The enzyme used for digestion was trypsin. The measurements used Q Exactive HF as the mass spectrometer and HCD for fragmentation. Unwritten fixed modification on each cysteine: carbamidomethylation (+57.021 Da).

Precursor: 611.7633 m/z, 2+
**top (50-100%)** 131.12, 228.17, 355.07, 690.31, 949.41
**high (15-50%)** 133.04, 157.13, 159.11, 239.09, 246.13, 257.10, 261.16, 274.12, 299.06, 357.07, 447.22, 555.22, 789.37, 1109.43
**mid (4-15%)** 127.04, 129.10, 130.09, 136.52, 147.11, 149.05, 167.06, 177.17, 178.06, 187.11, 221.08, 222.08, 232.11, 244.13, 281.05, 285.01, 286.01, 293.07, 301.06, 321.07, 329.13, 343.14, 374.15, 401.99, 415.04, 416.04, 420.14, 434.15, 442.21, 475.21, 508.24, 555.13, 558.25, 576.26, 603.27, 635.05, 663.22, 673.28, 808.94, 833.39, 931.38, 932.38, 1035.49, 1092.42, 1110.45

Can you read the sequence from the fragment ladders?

The precursor appears at m/z 611.7633 with charge 2+; its neutral mass is 1221.512 Da.

For the y series, read from the C-terminus and start from water plus a proton (19.018):
y1 147.11: +128.09 = K
y2 261.16: +114.05 = N
y? 447.22: +186.06 = a gap that fits W, or A + D, or E + G (order open)
y? 576.26: +129.04 = E
y? 690.31: +114.05 = N
y? 789.37: +99.06 = V
y? 949.41: +160.04 = C(+57.02)
y? 1109.43: +160.02 = C(+57.02)
MH+ minus the last y ion: 113.09 = L/I

Beginning at a proton (1.007), read the b ions from the N-terminus:
b2 274.12: +273.11 = a gap that fits C(+57.02) + L/I, or S + W (order open)
b3 434.15: +160.03 = C(+57.02)

Result: LCCVNE[gap 186.06]NK, incomplete where a mass is shown. Read L as L or I.

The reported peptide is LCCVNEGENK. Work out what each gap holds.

GE accounts for the 186.06 gap (calc. 186.064).
Whole peptide: calculated 1221.512 Da, measured 1221.512.

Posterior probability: 0.99
Peak identities:
129.10 → y1-H2O
130.09 → y1-NH3
133.04 → immonium C(cam)
147.11 → y1
244.13 → y2-NH3
246.13 → a2
261.16 → y2
274.12 → b2
321.07 → internal-CC
434.15 → b3
447.22 → y4
475.21 → y8++
555.22 → y9++
558.25 → y5-H2O
576.26 → y5
673.28 → y6-NH3
690.31 → y6
789.37 → y7
932.38 → y8-NH3
949.41 → y8
1092.42 → y9-NH3
1109.43 → y9